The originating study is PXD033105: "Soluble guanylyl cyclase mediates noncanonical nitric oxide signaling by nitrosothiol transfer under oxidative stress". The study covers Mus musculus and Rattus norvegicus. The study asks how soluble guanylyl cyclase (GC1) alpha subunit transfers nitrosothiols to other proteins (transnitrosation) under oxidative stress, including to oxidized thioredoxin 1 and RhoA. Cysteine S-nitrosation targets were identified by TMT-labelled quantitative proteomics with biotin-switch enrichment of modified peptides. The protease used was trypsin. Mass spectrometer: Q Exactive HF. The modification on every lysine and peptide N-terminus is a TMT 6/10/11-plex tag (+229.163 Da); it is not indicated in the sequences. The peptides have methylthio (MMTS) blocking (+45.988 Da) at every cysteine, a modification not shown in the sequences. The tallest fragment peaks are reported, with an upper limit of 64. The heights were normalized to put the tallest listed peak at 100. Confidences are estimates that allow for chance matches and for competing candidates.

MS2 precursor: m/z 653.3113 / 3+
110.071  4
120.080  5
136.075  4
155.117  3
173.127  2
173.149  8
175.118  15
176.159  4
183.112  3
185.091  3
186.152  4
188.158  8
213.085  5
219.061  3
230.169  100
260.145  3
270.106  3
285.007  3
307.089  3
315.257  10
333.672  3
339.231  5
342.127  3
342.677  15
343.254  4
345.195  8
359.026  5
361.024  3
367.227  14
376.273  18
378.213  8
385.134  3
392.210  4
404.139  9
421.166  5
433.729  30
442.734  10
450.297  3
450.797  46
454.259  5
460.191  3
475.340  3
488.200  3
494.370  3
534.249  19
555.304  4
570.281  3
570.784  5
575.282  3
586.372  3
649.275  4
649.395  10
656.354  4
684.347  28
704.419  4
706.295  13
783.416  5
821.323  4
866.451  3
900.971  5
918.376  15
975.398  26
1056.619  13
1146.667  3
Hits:
1. HSTEVTVGPDGDLPCR [firm]
Modified residues: only the fixed ones
Elemental formula: C78[13C]4H133N22[15N]O28S2
Share of listed intensity explained: 63%
Bond coverage: 14 of 15
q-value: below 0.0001
Measured neutral mass: 1956.912 Da
Order not shown by the fragments: P14-C15
Assigned peaks: 110.07 is H immonium | 175.12 is y1 | 185.09 is int(PD-CO) | 213.09 is int(PD) | 230.17 is tag ion | 270.11 is int(GPD) | 307.09 is y2-NH3 | 333.67 is b4-H2O++ | 339.23 is a1 | 342.68 is b4++ | 367.23 is b1 | 385.13 is int(PDGD) | 392.21 is b5++ | 404.14 is y3-NH3 | 421.17 is y3 | 433.73 is b6-H2O++ | 442.73 is b6++ | 454.26 is b2 | 488.20 is y9++ | 534.25 is y4 | 555.30 is b3 | 649.28 is y5 | 656.35 is a4 | 684.35 is b4 | 706.30 is y6 | 783.42 is b5 | 821.32 is y7 | 866.45 is b6-H2O | 918.38 is y8 | 975.40 is y9